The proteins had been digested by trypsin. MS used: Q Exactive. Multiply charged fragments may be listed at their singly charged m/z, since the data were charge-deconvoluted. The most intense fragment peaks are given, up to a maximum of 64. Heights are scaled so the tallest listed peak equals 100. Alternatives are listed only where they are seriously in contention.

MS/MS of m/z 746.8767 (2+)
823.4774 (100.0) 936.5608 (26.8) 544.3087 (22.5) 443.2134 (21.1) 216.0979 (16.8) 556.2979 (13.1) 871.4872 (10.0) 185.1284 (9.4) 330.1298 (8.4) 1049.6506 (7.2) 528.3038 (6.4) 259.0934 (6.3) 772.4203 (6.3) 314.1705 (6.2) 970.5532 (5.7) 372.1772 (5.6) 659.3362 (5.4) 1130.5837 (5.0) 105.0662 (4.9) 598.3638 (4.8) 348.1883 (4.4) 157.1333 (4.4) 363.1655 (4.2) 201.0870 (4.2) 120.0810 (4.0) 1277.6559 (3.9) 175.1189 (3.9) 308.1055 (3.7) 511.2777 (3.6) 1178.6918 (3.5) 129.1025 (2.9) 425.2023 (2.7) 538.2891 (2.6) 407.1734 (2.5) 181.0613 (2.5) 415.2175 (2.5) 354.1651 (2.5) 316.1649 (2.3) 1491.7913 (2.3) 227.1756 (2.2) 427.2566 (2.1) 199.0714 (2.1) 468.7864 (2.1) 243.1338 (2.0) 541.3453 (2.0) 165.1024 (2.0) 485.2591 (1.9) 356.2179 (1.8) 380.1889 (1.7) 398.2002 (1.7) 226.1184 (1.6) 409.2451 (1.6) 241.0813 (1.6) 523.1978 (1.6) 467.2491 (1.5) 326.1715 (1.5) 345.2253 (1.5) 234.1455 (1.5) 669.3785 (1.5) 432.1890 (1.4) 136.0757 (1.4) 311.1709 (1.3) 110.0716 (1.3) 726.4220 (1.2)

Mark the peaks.
120.0810 (Imm-F), 129.1025 (y1-H2O), 199.0714 (b2-NH3), 216.0979 (b2), 234.1455 (y2), 311.1709 (int PVN), 326.1715 (int LDP), 348.1883 (y3), 363.1655 (b3), 398.2002 (int PVNS), 407.1734 (int FC(+57.02)V), 427.2566 (int VVLD), 523.1978 (b4), 544.3087 (y5), 659.3362 (y6), 772.4203 (y7), 871.4872 (y8), 970.5532 (y9), 1130.5837 (y10), 1277.6559 (y11)

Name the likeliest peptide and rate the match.
1. SQFC(+57.02)VVLDPVNSK - 99%